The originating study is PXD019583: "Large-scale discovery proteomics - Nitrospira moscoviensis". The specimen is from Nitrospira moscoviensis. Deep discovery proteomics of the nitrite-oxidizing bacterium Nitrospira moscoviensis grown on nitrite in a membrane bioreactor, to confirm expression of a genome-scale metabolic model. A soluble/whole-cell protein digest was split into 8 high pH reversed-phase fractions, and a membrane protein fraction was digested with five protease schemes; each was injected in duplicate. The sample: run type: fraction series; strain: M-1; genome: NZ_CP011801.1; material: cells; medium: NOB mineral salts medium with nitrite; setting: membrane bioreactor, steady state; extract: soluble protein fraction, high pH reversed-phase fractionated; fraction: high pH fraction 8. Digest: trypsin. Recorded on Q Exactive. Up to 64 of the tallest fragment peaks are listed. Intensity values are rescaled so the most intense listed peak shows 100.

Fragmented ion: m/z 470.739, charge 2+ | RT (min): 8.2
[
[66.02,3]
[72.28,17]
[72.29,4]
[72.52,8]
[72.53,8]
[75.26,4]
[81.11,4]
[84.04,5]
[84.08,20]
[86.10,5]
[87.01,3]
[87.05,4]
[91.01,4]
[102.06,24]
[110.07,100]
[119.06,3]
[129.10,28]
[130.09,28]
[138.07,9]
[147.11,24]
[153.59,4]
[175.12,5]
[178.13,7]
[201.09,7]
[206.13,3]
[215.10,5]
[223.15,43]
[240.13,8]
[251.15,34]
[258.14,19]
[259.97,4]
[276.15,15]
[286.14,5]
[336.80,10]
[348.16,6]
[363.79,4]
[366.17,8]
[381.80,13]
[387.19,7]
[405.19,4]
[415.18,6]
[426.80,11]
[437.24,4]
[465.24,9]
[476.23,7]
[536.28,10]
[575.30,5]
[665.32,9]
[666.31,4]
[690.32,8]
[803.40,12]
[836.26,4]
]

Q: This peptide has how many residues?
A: The peptide has 8 residues.

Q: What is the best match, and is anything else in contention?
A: HLDVAEEK
Conf.: 0.99

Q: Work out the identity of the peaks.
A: 147.11 [y(1)], 276.15 [y(2)], 405.19 [y(3)], 476.23 [y(4)], 575.30 [y(5)], 690.32 [y(6)], 251.15 [b(2)], 366.17 [b(3)], 465.24 [b(4)], 536.28 [b(5)], 665.32 [b(6)], 129.10 [y(1)-18], 130.09 [y(1)-17], 258.14 [y(2)-18], 387.19 [y(3)-18], 348.16 [b(3)-18], 223.15 [a(2)], 201.09 [AE internal], 215.10 [DV internal], 286.14 [DVA internal], 415.18 [DVAE internal], 84.04 [immonium E-18], 84.08 [immonium K-17], 86.10 [immonium L/I], 102.06 [immonium E], 110.07 [immonium H]

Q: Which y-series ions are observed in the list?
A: y1, y2, y3, y4, y5 and y6.